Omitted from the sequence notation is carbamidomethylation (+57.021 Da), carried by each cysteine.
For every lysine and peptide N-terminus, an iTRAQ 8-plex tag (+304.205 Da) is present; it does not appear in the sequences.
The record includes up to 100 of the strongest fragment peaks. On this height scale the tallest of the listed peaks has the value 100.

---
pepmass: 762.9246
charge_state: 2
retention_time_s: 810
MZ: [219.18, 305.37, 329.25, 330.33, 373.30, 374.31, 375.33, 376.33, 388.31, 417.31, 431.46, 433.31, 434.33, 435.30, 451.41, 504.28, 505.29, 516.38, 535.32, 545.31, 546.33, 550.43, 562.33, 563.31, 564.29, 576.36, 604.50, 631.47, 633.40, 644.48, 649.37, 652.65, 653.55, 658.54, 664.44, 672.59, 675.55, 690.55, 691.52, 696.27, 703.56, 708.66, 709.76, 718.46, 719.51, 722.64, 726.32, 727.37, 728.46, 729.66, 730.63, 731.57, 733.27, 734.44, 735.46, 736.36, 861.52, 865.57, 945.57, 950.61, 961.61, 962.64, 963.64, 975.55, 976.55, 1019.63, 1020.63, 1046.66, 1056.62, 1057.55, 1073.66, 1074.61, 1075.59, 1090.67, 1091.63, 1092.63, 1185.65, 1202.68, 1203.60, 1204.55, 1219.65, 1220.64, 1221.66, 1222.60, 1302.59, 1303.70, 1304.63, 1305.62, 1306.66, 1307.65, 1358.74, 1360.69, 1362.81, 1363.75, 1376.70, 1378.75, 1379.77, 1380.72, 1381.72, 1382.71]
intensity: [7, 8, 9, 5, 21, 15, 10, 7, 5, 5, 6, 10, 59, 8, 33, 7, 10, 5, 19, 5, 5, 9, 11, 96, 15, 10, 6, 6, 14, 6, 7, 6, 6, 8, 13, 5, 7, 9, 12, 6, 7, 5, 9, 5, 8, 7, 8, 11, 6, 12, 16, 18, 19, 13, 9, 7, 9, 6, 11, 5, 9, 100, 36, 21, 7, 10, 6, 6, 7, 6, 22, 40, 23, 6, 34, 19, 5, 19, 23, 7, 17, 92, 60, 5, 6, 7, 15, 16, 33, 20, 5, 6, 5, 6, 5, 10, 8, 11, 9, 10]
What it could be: {"EEPSNNVK": "95%"}
Chemical formula: C51[13C]14H109N17[15N]2O22; Calculated monoisotopic mass: 1523.8405 Da; Explained intensity: 42%; Cleavages seen: 6 of 7; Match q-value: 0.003
Peaks accounted for:
y(5)²⁺ or y(1)-H2O 433.31
b(1) 434.33
b(1)+i 435.30
y(1) 451.41
a(2) 535.32
b(2)-H2O 545.31
y(2) 550.43
b(2) 563.31
b(2)+i 564.29
y(3) 664.44
b(5) 861.52
y(5) 865.57
y(6)-NH3 945.57
y(6) 962.64
y(6)+i 963.64
b(6) 975.55
b(6)+i 976.55
a(7) 1046.66
b(7)-H2O 1056.62
y(7)-H2O 1073.66
b(7) 1074.61
b(7)+i 1075.59
y(7) 1091.63
y(7)+i 1092.63

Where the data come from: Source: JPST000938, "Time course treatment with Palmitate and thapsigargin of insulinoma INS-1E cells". Sample from Rattus rattus. Experimental condition: material: INS-1E insulinoma cells; strain: INS-1E. Proteins were proteolysed with trypsin. Instrument: LTQ Orbitrap Velos (fragmentation by CID). MS2 resolution: low (0.5 m/z tolerance).